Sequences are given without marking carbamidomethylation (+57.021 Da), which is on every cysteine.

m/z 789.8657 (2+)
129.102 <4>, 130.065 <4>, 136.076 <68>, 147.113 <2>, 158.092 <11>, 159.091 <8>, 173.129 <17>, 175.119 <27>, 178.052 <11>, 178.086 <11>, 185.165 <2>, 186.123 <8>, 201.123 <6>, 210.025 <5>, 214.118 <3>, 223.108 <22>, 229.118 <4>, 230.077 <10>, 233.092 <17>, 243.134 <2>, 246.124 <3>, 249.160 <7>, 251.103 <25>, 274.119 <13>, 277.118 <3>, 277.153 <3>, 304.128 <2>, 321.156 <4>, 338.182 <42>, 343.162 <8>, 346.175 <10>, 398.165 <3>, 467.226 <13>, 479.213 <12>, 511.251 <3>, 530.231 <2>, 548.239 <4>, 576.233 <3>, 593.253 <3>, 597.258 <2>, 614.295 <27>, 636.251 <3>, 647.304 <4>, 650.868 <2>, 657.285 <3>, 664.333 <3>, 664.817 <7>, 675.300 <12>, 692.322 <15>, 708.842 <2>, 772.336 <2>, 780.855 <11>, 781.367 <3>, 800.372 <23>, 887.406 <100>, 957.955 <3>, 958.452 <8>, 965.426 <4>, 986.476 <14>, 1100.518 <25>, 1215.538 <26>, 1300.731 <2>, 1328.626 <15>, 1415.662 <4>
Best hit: YSLDNVSWFEYR (0.99)
Molecular formula: C74H99N17O22
Error: +1.1 ppm
Cleavages seen: 11 of 11
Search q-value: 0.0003
Source protein: Discoidin-1 subunit A (dscA-1, P02886)
Protein positions: 93-104
Organism: Dictyostelium discoideum
Precursor neutral mass: 1577.717 Da
Order taken from the database: none
Fragment matches: 136.08 = Y immonium | 158.09 = y1-NH3 | 159.09 = W immonium | 173.13 = int(SL-CO) | 175.12 = y1 | 186.12 = int(NV-CO) | 201.12 = int(SL) | 214.12 = int(NV) | 223.11 = a2 | 229.12 = int(LD) | 230.08 = int(DN) | 233.09 = b2-H2O | 246.12 = int(SW-CO) | 251.10 = b2 | 274.12 = int(SW) | 277.12 = int(FE) | 321.16 = y2-NH3 | 338.18 = y2 | 343.16 = int(LDN) | 346.18 = b3-H2O | 467.23 = y3 | 479.21 = b4 | 576.23 = b5-NH3 | 593.25 = b5 | 597.26 = y4-NH3 | 614.30 = y4 | 664.33 = a6 | 664.82 = y10^2 | 675.30 = b6-NH3 | 692.32 = b6 | 780.86 = p-H2O^2 | 800.37 = y5 | 887.41 = y6 | 965.43 = b8 | 986.48 = y7 | 1100.52 = y8 | 1215.54 = y9 | 1328.63 = y10 | 1415.66 = y11

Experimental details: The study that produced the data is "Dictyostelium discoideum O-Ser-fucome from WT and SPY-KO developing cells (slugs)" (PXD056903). Sampled organism(s): Dictyostelium discoideum. Anti-FOS antibody bead immunoprecipitation from CHAPS lysate, elution with methylfucoside in urea, reduction, alkylation, LysC/trypsin digestion, C18 cleanup; nanoLC 75 min gradient, Q Exactive Plus, stepped HCD, top 20. Sample conditions: strain: AX3; genotype: wild type; treatment: immunoprecipitation with anti-O-Ser-fucose antibody; extract: anti-FOS immunoprecipitate. The digest was prepared with trypsin. Fragmentation was carried out by HCD, with Q Exactive Plus as the instrument.